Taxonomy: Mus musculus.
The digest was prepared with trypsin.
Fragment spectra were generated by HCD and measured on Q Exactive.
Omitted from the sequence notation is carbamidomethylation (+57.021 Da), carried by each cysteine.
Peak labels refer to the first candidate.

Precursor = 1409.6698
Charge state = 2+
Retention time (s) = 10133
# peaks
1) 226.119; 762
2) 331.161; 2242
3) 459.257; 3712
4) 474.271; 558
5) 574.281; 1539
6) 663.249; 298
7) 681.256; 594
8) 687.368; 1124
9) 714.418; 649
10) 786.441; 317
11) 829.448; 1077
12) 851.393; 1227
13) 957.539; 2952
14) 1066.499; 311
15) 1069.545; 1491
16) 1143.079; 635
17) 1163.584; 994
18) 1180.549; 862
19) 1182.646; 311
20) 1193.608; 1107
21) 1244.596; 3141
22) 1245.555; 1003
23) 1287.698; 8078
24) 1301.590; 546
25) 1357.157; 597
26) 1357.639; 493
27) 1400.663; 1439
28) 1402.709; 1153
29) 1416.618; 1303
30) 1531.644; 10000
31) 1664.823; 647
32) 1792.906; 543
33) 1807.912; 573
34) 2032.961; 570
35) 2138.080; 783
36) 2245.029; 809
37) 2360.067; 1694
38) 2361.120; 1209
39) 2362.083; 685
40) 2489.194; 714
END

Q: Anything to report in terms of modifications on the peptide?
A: The answer is no.

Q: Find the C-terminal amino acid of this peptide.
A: S, that is, serine.

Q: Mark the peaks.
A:
| m/z | ion |
|---|---|
| 331.161 | y3 |
| 459.257 | y4 |
| 574.281 | y5 |
| 687.368 | y6 |
| 786.441 | y7 |
| 1287.698 | y11 |
| 1402.709 | y12 |
| 1664.823 | y14 |
| 1792.906 | y15 |
| 2138.080 | y18 |
| 1069.545 | y18²⁺ |
| 1143.079 | y19²⁺ |
| 1193.608 | y20²⁺ |
| 681.256 | b6 |
| 1301.590 | b11 |
| 1416.618 | b12 |
| 1531.644 | b13 |
| 1066.499 | b18²⁺ |
| 2245.029 | b19 |
| 2360.067 | b20 |
| 1180.549 | b20²⁺ |
| 1244.596 | b21²⁺ |
| 1357.157 | b23²⁺ |
| 663.249 | b6-H2O |
| 1400.663 | precursor-H2O²⁺ |
| 226.119 | internal-PQ |
| 474.271 | internal-PTFK |
| 714.418 | internal-PKFEVI |

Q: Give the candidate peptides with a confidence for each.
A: GEMDTFPTFKFDDPKFEVIDKPQS
Assignment confidence: 0.99